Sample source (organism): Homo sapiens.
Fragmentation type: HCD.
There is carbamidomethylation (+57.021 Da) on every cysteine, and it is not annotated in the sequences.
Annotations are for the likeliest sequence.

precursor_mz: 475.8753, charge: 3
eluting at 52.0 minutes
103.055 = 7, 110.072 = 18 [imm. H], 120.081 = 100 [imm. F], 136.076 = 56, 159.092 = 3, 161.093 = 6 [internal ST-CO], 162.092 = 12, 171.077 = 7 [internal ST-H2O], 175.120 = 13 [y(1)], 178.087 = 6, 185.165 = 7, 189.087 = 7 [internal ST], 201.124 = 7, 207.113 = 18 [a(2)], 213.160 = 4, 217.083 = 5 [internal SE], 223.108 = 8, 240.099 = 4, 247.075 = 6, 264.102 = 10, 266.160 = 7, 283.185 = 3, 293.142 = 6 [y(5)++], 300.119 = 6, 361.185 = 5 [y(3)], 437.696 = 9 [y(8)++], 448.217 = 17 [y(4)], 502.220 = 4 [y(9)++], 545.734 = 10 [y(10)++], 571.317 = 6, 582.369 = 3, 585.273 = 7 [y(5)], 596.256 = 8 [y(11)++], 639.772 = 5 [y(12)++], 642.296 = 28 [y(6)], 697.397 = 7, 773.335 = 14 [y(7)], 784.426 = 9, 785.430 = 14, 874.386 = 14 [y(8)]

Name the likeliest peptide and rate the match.
FSTSETMGHSADR
Est. probability: 99%

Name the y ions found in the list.
y1, y3, y4, y5, y6, y7, y8, y9, y10, y11 and y12.

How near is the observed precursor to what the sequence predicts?
Computed m/z 475.8736, giving +3.5 ppm error.

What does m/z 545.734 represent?
m/z 545.734, ion y(10)++, the last 10 residues (SETMGHSADR), charge 2+.

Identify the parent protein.
Trifunctional enzyme subunit beta, mitochondrial (HADHB, P55084), residues 217 to 229.